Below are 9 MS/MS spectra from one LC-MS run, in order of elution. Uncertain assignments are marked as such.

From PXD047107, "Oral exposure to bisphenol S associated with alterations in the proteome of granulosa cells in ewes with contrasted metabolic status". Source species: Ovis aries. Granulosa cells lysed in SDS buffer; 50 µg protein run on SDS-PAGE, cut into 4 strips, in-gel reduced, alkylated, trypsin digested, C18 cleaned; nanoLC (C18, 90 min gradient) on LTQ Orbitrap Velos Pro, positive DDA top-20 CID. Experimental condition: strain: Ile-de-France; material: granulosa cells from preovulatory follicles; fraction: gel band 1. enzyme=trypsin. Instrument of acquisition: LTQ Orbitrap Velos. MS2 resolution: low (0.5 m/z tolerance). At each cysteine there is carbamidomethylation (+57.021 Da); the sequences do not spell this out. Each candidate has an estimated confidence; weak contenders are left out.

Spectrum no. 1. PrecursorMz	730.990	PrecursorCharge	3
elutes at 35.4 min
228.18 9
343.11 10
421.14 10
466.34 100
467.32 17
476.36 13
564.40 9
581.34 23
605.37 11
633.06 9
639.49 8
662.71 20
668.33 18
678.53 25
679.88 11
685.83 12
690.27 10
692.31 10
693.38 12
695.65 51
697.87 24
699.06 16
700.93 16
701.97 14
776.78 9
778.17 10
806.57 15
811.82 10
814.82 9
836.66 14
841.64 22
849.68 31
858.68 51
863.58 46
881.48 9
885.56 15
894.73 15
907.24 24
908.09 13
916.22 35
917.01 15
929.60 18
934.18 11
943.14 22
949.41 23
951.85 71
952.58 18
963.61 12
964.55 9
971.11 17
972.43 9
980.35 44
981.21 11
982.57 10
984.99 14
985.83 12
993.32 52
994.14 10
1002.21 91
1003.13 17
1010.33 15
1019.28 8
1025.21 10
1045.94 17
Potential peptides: no confident match

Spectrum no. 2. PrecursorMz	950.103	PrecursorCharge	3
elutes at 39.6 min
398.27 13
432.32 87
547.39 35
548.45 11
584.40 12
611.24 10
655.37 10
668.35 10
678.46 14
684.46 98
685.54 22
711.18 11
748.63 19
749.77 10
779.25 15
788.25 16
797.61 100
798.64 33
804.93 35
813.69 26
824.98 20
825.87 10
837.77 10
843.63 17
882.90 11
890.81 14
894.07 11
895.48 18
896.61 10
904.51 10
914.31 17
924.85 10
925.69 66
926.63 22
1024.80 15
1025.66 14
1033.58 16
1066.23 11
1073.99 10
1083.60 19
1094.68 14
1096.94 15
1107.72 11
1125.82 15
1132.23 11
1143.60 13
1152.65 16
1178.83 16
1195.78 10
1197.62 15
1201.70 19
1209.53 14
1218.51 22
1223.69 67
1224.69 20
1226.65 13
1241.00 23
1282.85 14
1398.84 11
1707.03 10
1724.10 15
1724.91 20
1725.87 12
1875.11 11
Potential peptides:
1) VGQLEEQCQEPCQDTVKIHDVTGR with a sodium ion in place of a proton (+21.982 Da) (unlocalised), probability 90%
Fragment ions:
398.27 b4
432.32 y4
547.39 y5
548.45 y5 M+1
684.46 y6
685.54 y6 M+1
797.61 y7
798.64 y7 M+1
804.93 b13^2
813.69 y14^2
925.69 y8
926.63 y8 M+1
1024.80 y9
1107.72 y10-H2O
1125.82 y10
1152.65 y19-H2O^2
1223.69 b10
1224.69 b10 M+1
1282.85 y21^2

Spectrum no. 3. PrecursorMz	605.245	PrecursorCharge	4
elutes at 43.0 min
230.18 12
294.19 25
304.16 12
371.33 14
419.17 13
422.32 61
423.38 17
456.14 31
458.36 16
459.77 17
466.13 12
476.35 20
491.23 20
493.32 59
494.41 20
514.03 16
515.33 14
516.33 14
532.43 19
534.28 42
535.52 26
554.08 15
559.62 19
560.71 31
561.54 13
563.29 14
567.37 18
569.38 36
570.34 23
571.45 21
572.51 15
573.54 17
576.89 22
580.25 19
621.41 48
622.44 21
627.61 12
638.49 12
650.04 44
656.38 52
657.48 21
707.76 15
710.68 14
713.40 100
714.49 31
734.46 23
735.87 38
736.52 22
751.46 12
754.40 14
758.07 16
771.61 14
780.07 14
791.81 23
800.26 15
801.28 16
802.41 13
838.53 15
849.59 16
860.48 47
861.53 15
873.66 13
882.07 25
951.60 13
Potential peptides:
1) GTDKCACSNHEPYFGYAGAFK and a calcium ion in place of two protons (+37.947 Da), position not fixed by the fragments, probability 90%
Fragment ions:
294.19 y2
422.32 y4
423.38 y4 M+1
459.77 b8^2
493.32 y5
494.41 y5 M+1
560.71 y10^2
569.38 b14^3
650.04 b11^2
656.38 y6
657.48 y6 M+1
713.40 y7
714.49 y7 M+1
780.07 b13^2
860.48 y8
861.53 y8 M+1
882.07 b15^2

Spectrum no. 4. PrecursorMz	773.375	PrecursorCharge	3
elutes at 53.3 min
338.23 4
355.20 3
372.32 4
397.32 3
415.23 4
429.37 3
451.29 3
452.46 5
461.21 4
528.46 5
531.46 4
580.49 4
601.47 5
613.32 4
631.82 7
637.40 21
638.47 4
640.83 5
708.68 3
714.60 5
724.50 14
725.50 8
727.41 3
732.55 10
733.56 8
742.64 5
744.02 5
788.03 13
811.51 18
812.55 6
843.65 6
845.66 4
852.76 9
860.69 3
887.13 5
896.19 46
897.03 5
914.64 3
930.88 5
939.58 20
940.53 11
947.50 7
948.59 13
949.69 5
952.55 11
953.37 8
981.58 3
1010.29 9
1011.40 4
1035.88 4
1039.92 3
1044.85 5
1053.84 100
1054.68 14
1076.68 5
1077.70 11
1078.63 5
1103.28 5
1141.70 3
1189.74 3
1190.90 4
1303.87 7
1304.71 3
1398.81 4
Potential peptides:
1) IVSDISEGQVETVQSSPTTYR with a sodium ion in place of a proton (+21.982 Da); the site is not settled, probability 90%
Fragment ions:
338.23 y2
415.23 b4
528.46 b5
637.40 y5
638.47 y5 M+1
724.50 y6
725.50 y6 M+1
788.03 y14^2
811.51 y7
812.55 y7 M+1
852.76 y15^2
896.19 y16^2
939.58 y8
952.55 y17^2
1010.29 y18^2
1053.84 y19^2
1103.28 y20^2

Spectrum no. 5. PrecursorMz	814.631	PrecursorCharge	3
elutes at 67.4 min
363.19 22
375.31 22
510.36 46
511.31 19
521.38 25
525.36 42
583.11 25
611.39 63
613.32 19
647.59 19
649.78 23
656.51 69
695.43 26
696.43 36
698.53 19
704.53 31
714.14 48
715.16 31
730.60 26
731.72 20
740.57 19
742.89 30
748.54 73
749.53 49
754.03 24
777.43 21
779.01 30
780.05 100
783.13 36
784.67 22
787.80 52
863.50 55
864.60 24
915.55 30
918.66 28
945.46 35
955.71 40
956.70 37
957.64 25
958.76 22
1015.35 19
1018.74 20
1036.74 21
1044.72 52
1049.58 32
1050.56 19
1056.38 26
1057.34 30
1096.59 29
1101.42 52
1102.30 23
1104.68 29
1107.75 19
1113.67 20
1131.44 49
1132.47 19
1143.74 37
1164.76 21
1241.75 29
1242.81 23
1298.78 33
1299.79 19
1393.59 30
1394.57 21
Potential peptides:
1) SEDGSDCGDADFDWDHTFSTR with a sodium ion in place of a proton (+21.982 Da); the site is not settled, probability 90%
Fragment ions:
363.19 y3
510.36 y4
511.31 y4 M+1
525.36 y8^2
583.11 y9^2
611.39 y5
613.32 b6
647.59 y10-H2O^2
656.51 y10^2
714.14 y11^2
740.57 y12-H2O^2
748.54 y6
863.50 y7
864.60 y7 M+1
915.55 y15^2
945.46 b9
1049.58 y8
1050.56 y8 M+1
1131.44 b11
1132.47 b11 M+1
1393.59 b13
1394.57 b13 M+1

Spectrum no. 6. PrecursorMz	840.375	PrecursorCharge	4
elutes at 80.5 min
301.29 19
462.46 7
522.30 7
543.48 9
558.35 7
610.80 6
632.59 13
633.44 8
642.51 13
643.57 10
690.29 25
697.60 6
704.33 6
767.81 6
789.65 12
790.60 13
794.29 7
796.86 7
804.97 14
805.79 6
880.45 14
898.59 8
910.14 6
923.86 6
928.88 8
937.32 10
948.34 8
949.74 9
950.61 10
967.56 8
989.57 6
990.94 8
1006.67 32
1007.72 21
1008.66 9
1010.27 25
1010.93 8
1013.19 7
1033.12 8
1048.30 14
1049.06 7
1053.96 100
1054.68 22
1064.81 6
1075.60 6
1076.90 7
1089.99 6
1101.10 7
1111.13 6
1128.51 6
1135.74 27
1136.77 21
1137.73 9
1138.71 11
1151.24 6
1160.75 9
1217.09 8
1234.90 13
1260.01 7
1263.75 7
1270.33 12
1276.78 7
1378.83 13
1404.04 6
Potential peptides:
1) TVMENFVAFVDKCCAADDKEGCFVLEGPK + a sodium ion in place of a proton (+21.982 Da) (site open), probability 90%
Fragment ions:
301.29 y3
543.48 y5
558.35 b5-NH3
632.59 y11^2
642.51 y6
789.65 y7
928.88 y24^3
949.74 y8
989.57 y9-NH3
990.94 b17^2
1006.67 y9
1007.72 y9 M+1
1010.27 y26^3
1053.96 y27^3
1111.13 y19^2
1135.74 y10
1136.77 y10 M+1
1138.71 b10
1160.75 y20^2
1263.75 y11
1276.78 b22-H2O^2
1378.83 y12

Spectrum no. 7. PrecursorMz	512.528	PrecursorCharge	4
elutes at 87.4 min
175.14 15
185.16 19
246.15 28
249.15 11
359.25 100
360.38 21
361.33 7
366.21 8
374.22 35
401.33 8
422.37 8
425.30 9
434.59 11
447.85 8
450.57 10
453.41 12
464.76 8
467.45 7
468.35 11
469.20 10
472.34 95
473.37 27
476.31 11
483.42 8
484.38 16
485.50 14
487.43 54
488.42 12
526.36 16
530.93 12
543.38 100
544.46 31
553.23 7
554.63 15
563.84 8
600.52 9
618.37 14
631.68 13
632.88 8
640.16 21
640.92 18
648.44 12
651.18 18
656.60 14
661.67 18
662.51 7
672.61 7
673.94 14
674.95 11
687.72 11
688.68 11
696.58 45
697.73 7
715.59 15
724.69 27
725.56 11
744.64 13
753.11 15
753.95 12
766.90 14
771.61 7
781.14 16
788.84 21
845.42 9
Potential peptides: not identified

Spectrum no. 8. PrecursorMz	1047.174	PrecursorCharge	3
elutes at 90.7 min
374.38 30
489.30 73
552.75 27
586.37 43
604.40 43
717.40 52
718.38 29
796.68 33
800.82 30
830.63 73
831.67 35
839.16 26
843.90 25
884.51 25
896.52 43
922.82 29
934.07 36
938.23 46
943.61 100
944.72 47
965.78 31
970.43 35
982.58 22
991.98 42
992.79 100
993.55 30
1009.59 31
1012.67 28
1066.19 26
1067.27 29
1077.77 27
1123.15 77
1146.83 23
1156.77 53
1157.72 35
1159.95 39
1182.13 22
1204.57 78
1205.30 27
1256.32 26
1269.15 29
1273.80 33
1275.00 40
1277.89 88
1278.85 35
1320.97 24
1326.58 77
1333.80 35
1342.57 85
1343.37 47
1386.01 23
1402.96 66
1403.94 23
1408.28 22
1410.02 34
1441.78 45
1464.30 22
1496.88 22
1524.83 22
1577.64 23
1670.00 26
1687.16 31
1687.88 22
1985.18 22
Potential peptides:
1) NVDKEFYLFPTVFDENESLLLDDNIK and a sodium ion in place of a proton (+21.982 Da), position not fixed by the fragments, probability 90%
Fragment ions:
374.38 y3
489.30 y4
586.37 b5
604.40 y5
717.40 y6
718.38 y6 M+1
800.82 b13^2
830.63 y7
831.67 y7 M+1
843.90 y14^2
884.51 y15-H2O^2
896.52 b7
934.07 b15^2
938.23 y23^3
943.61 y8
944.72 y8 M+1
992.79 y17^2
1009.59 b8
1012.67 y9-H2O
1066.19 y18^2
1146.83 b19-H2O^2
1156.77 b9
1157.72 b9 M+1
1159.95 y10
1204.57 y20^2
1273.80 y11
1277.89 y21^2
1326.58 b22^2
1342.57 y22^2
1402.96 y12
1403.94 y12 M+1

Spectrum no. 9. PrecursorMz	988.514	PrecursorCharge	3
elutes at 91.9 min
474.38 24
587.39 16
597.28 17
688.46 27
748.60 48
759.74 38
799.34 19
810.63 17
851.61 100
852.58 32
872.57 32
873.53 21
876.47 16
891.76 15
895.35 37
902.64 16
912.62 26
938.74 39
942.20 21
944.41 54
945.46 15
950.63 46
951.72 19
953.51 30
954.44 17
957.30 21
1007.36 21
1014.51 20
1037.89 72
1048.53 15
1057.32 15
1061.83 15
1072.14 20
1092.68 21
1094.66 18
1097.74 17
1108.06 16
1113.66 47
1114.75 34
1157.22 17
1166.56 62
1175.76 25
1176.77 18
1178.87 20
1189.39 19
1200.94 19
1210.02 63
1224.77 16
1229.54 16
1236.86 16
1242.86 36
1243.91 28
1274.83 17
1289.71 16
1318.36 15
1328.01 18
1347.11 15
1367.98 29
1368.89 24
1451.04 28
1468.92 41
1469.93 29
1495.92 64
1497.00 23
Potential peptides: unknown